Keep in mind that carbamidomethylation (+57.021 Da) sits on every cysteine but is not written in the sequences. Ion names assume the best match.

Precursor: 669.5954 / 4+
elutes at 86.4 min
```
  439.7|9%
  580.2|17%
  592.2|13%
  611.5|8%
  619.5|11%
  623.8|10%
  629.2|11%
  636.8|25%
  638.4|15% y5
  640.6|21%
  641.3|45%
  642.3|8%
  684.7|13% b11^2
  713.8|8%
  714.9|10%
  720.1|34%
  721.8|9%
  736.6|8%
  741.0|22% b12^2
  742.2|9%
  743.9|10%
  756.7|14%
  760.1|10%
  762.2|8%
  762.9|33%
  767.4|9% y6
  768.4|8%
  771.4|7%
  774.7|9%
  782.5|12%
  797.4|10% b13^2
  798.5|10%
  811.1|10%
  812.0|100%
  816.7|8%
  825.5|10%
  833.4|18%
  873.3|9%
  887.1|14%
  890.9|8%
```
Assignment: DKFKEISRAYEILADEEKRATY
Estimated confidence: almost certain, 99%
Molecular formula: C119H187N31O39; Calculated mass: 2674.3602 Da; Share of listed intensity explained: 11%; Bond coverage: 5 of 21; Species: Schizosaccharomyces pombe; Precursor neutral mass: 2674.352 Da

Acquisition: This sample is of Schizosaccharomyces pombe OY26 origin. Sample conditions: strain: oy26; material: whole cell lysate; extract: in-gel digest with AspN. The digesting enzyme was Asp-N. MS/MS on LTQ Orbitrap Elite, fragmentation by CID. The fragment scans are low resolution (about ±0.5 m/z).